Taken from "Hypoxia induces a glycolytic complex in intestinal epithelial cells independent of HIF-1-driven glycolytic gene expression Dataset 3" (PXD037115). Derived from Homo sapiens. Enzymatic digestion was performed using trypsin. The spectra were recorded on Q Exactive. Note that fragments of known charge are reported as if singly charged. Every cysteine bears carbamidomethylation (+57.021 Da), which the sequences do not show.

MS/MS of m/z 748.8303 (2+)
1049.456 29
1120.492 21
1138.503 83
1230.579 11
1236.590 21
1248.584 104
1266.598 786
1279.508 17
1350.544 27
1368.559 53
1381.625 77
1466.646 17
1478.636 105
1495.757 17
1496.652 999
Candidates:
1) DDPSQSANLLAEAK, carrying a calcium ion in place of two protons (+37.947 Da) at an undetermined site, probability 40%
2) something else, probability 60%
Measured neutral mass: 1495.646 Da
Assignments: 1279.508 [b12], 1350.544 [b13], 1381.625 [y13], 1496.652 [prec]